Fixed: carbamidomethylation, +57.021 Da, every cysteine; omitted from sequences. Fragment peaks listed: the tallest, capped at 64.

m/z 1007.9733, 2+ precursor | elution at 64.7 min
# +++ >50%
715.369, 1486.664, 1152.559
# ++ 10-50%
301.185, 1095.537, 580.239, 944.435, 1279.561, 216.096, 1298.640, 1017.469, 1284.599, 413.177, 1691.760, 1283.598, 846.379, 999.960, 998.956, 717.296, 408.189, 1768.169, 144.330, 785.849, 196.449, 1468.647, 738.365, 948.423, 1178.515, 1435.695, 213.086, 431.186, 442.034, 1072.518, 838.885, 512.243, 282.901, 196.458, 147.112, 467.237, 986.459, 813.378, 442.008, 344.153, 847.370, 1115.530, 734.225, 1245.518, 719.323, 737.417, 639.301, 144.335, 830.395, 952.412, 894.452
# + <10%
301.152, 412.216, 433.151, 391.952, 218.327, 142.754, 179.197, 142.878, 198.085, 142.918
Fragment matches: y5 580.239 | b10 1298.640 | prec-H2O²⁺ 998.956 | y6 717.296 | y3 408.189 | b11 1435.695 | y1 147.112 | b3 467.237
Rank 1: YFRPTEVEYLHGDCTK
Posterior probability: 90%
Lower-ranked matches: none in contention
Formula: C90H131N23O28S
Share of listed intensity explained: 14%
Cleavages seen: 5 of 15
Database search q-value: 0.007
Taxon: Sparus aurata
Order not fixed by the main ion series: Y1-R3, P4-L10, G12-D13, C14-T15

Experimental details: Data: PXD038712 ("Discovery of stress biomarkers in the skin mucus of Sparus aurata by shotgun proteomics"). The sample material stems from Sparus aurata. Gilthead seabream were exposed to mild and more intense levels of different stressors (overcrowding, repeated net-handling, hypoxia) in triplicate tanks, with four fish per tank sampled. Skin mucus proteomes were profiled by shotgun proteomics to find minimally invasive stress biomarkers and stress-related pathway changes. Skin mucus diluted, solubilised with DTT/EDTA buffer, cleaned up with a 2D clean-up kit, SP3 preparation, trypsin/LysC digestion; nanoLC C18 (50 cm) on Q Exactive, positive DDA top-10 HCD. Sample conditions: material: skin mucus; treatment: hypoxia. Digested with trypsin. Acquisition instrument: Q Exactive.